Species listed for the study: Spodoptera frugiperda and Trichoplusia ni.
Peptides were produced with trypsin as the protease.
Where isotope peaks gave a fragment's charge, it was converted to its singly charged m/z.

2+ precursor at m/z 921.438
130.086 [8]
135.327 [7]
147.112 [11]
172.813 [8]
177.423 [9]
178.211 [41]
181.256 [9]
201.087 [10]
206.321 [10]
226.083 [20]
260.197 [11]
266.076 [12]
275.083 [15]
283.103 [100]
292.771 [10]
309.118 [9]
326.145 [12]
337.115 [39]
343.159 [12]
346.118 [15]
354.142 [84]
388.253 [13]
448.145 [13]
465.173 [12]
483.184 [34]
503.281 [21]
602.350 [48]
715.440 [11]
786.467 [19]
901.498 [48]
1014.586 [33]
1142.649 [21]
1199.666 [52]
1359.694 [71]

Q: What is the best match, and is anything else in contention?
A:
1) (-17.03)-QNGAEC(+57.02)GGAIDAIVDQIK	firm

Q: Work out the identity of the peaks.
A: 130.086 = y(1)-NH3, 147.112 = y(1), 201.087 = int. AE, 226.083 = b(2), 260.197 = y(2), 266.076 = b(3)-NH3, 275.083 = int. C(+57.02)GG, 283.103 = b(3), 326.145 = a(4), 337.115 = b(4)-NH3, 343.159 = int. VDQ, 346.118 = int. C(+57.02)GGA, 354.142 = b(4), 388.253 = y(3), 465.173 = b(5)-H2O, 483.184 = b(5), 503.281 = y(4), 602.350 = y(5), 715.440 = y(6), 786.467 = y(7), 901.498 = y(8), 1014.586 = y(9), 1142.649 = y(11), 1199.666 = y(12), 1359.694 = y(13)

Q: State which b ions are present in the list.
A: b2, b3, b4 and b5.

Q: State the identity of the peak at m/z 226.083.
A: The signal at m/z 226.083 corresponds to b(2), namely the first 2 residues (QN), charge 1+.

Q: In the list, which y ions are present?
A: y1, y2, y3, y4, y5, y6, y7, y8, y9, y11, y12 and y13.

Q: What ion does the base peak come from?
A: The peak at m/z 283.103 is b(3): the first 3 residues (QNG), charge 1+.